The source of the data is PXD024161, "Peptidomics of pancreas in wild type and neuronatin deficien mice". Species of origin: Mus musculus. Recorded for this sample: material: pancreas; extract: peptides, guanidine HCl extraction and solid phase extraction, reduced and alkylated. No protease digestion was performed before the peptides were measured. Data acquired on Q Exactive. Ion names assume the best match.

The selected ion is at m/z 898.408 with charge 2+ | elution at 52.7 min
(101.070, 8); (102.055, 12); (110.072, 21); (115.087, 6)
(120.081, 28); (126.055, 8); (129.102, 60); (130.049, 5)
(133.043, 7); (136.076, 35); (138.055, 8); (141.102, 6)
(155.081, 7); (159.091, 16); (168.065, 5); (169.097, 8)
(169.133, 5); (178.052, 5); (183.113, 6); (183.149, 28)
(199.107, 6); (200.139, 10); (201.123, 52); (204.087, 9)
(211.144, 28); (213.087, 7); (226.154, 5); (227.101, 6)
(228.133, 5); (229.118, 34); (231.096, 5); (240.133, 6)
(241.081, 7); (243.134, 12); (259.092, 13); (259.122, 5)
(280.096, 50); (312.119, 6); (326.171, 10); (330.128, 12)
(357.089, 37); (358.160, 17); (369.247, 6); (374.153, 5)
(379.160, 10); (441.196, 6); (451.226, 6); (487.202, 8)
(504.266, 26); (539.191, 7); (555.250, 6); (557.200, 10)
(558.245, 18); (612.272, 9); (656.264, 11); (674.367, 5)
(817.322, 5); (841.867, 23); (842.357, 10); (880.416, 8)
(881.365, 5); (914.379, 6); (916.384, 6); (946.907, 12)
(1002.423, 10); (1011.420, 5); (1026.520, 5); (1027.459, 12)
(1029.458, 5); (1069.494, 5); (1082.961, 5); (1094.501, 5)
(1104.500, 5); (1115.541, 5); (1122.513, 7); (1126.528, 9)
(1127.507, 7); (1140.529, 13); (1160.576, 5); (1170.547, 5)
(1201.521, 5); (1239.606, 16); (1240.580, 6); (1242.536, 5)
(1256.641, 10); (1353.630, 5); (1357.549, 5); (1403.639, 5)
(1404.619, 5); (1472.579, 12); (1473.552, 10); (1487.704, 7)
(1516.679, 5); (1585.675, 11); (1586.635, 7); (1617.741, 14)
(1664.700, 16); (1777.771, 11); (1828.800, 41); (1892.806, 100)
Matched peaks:
280.10 y2 +TC[Carbamidomethyl]
557.20 y5 +GGY
656.26 y6 +V
1127.51 y10
1242.54 y11 +D
1357.55 y12 +D
1472.58 y13 +D
1585.68 y14 +L
841.87 y15++ +P
211.14 b2 +LP
1027.46 b9
1140.53 b10 +I
1239.61 b11 +V
1353.63 b13 +GG
1617.74 b15 +YT
539.19 y5-H2O
880.42 y8-NH3
555.25 y10-H2O++
1664.70 y15-H2O
881.37 b8-H2O
1122.51 b10-H2O
183.15 a2
326.17 internal PLD
379.16 internal GGYT
441.20 internal PLDD
133.04 immonium C(cam)
136.08 immonium Y
Peptide: LPLDDDDDKIVGGYTC[Carbamidomethyl]
Match confidence: almost certain, 99%
Chemical formula: C76H118N18O30S
Theoretical neutral mass: 1794.7982 Da
Matched intensity: 30%
Cleavages seen: 12 of 15
Neutral mass: 1794.801 Da
Order not shown by the fragments: D7-K9